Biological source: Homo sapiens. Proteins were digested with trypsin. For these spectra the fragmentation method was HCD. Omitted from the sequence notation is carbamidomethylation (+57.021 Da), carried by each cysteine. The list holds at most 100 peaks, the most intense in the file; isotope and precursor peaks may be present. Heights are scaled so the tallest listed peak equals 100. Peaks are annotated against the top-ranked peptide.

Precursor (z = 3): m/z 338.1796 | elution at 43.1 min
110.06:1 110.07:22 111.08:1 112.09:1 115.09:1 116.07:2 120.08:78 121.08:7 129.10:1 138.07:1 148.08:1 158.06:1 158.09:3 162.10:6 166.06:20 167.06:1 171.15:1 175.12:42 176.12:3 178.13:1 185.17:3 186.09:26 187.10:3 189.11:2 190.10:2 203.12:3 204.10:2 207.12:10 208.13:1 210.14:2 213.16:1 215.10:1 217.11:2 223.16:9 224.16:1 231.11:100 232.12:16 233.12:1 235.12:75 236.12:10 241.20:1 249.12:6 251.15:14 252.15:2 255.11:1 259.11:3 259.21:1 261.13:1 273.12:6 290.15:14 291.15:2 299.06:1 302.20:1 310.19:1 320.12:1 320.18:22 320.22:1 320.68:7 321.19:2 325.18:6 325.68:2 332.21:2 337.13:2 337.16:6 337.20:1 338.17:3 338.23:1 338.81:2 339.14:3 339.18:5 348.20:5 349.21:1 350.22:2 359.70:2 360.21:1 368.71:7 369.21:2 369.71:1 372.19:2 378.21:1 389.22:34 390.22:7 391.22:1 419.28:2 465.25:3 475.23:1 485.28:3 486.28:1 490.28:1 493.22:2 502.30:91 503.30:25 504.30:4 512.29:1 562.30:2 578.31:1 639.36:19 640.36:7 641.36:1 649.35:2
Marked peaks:
imm H: 110.07
imm H+i: 111.08
imm R-NH3: 112.09
imm F: 120.08
imm F+i: 121.08
y1-NH3: 158.09
y1: 175.12
y1+i: 176.12
int LV-CO: 185.17
int PH-CO: 207.12
int PH-CO+i: 208.13
int LV: 213.16
int VD: 215.10
int HL-CO: 223.16
int HL-CO+i: 224.16
int PH: 235.12
int PH+i: 236.12
a2: 249.12
int HL: 251.15
int HL+i: 252.15
b2-H2O: 259.11
y2-NH3: 273.12
y2: 290.15
y2+i: 291.15
y5(2+): 320.18
y5(2+)+i: 320.68
y5(2+)+2i: 321.19
int PHL: 348.20
int PHL+i: 349.21
int HLV: 350.22
y6-H2O(2+): 359.70
y6-H2O(2+)+i: 360.21
y6(2+): 368.71
y6(2+)+i: 369.21
y6(2+)+2i: 369.71
y3-NH3: 372.19
y3: 389.22
y3+i: 390.22
y3+2i: 391.22
int HLVD: 465.25
y4-NH3: 485.28
y4-NH3+i: 486.28
b4-H2O: 493.22
y4: 502.30
y4+i: 503.30
y4+2i: 504.30
int PHLVD: 562.30
y5: 639.36
y5+i: 640.36
y5+2i: 641.36
Possible sequences:
  EFPHLVDR (99%)
Modified residues: none
Formula: C46H69N13O13
Calculated mass: 1011.5138 Da
Share of listed intensity explained: 70%
Precursor neutral mass: 1011.517 Da
Residues whose order the peaks leave open: E1-F2